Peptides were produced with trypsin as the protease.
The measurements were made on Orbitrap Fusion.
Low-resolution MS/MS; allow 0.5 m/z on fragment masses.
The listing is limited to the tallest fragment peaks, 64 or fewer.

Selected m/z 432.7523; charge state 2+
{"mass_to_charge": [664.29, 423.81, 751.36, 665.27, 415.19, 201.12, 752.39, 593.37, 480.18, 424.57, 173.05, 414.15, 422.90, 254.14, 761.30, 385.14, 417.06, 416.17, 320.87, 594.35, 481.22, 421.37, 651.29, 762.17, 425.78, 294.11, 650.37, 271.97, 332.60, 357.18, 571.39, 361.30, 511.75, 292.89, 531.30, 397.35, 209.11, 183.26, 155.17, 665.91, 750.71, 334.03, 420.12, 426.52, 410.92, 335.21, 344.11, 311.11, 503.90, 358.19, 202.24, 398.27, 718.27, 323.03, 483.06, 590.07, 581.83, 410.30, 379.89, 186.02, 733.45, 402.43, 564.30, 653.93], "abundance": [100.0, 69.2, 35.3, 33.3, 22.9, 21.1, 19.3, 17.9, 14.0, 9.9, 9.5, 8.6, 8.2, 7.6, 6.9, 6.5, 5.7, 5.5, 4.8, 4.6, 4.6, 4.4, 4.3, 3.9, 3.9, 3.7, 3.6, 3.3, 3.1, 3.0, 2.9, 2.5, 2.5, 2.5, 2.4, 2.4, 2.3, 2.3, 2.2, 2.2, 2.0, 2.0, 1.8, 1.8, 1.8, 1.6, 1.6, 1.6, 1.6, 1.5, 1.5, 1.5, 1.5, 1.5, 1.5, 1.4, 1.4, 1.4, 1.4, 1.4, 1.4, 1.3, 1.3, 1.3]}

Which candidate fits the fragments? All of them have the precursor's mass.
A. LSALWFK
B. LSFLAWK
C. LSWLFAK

LSALWFK (A).

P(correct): 0.99
Fragment annotation:
a2	173.05
b2	201.12
b3-H2O	254.14
b3	271.97
y2	294.11
y5++	332.60
a4	357.18
b4	385.14
precursor-H2O++	423.81
y3	480.18
y3 isotope	481.22
b5	571.39
y4	593.37
y4 isotope	594.35
y5	664.29
y5 isotope	665.27
y6	751.36
y6 isotope	752.39